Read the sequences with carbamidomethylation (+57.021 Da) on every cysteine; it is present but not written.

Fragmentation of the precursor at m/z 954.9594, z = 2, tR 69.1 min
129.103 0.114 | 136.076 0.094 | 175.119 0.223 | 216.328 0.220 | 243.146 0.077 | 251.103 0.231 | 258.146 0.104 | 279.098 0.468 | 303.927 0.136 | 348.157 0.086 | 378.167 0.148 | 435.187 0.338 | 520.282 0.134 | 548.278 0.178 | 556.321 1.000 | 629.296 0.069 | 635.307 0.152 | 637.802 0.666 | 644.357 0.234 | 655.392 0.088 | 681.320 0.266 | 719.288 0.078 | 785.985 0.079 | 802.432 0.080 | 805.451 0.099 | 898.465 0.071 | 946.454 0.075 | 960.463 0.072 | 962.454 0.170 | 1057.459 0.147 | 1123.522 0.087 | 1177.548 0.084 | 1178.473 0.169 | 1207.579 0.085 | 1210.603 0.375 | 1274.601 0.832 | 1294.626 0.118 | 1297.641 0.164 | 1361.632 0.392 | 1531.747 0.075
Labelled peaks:
- y1 +R, 175.119
- y5, 644.357
- y8 +NSD, 960.463
- y9 +Y, 1123.522
- b2 +NK, 243.146
- parent-NH3^2, 946.454
- Y immonium, 136.076
Sequence: NKSEVDLYNSDPLVCR (0.90)
Modified residues: only the fixed ones
Molecular formula: C80H129N23O29S
Calculated mass: 1907.9047 Da
Explained intensity: 10%
Cleavages seen: 5 of 15
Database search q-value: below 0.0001
Source protein: Monoglyceride lipase (Mgll, O35678)
Location: 187-202
Organism: Mus musculus
Residues whose order the peaks leave open: N1-K2, S3-L7, N9-D11, P12-C15

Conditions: The sample material stems from Mus musculus. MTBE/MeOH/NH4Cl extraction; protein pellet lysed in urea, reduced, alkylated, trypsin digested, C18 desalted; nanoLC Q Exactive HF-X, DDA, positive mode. Experimental condition: genotype: wild type; health: healthy. Enzyme used for proteolysis: trypsin. MS instrument: Q Exactive HF-X | fragmentation: HCD.